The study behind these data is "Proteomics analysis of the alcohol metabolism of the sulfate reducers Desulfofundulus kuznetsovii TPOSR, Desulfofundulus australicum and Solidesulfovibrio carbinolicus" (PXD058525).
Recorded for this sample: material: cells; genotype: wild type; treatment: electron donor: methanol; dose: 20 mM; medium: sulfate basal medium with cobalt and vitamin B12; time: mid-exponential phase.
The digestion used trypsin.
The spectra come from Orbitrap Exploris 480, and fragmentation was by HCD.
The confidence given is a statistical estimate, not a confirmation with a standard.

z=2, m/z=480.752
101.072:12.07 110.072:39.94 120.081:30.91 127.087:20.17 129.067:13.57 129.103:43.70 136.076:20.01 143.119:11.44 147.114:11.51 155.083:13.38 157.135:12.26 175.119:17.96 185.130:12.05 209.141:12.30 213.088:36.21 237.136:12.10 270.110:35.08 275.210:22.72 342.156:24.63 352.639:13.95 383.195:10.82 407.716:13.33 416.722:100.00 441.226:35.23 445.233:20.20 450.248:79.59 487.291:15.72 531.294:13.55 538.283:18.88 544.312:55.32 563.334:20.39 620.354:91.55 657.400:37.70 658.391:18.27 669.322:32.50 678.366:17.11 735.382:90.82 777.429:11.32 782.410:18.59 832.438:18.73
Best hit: AGPDGLGFAR [almost certain, 99%]
PTMs: none
Chemical formula: C42H65N13O13
Cleavages seen: 7 of 9
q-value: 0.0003
Source protein: Selenocysteine-specific elongation factor (selB, A0A4P6HKE7)
Residues: 390-399
Labelled peaks:
y1	175.12
y4	450.25
y5	563.33
y6	620.35
y7	735.38
y8	832.44
y8^2+	416.72
y9^2+	445.23
b2	129.07
y8-H2O^2+	407.72
a2	101.07
GP-CO internal	127.09
GP internal	155.08
PD internal	213.09
GPD internal	270.11
PDGL internal	383.20
F immonium	120.08
Probably co-isolated: FGHVPMILGPDKK, charge 3, m/z 480.27; its peaks: y1 147.11, y2 275.21, b3 342.16, b4 441.23, y4 487.29, b5 538.28, y5 544.31, y6 657.40, b6 669.32, b7 782.41